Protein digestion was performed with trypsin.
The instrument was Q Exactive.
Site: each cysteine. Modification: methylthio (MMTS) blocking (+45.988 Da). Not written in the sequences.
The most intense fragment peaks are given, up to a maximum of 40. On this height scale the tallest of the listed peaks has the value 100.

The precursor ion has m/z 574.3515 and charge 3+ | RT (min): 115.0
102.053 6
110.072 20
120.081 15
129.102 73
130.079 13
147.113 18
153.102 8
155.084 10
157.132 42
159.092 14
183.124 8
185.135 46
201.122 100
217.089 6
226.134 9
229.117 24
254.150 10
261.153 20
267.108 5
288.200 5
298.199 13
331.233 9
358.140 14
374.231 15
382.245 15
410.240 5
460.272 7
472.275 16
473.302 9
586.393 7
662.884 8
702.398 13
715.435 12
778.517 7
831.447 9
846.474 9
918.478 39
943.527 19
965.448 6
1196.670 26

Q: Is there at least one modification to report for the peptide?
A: No reportable modification.

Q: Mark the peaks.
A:
| m/z | ion |
|---|---|
| 147.113 | y1 +K |
| 261.153 | y2 +N |
| 473.302 | y4 +VL |
| 586.393 | y5 +I |
| 715.435 | y6 +E |
| 846.474 | y7 +M |
| 943.527 | y8 +P |
| 472.275 | y8^2 |
| 1196.670 | y11 +PGV |
| 662.884 | y12^2 +K |
| 778.517 | b8 |
| 129.102 | y1-H2O |
| 157.132 | a2 |
| 254.150 | internal PGV |
| 358.140 | internal PME |
| 382.245 | internal VKPG |
| 102.053 | imm. E |

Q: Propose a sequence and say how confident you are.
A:
#1 IAIVKPGVPMEIVLNK, probability 99%
Likely co-fragmented peptide: DLSEELEALK (2+, m/z 573.80): b2 229.117, y3 331.233, y6 702.398, y7 831.447, y8 918.478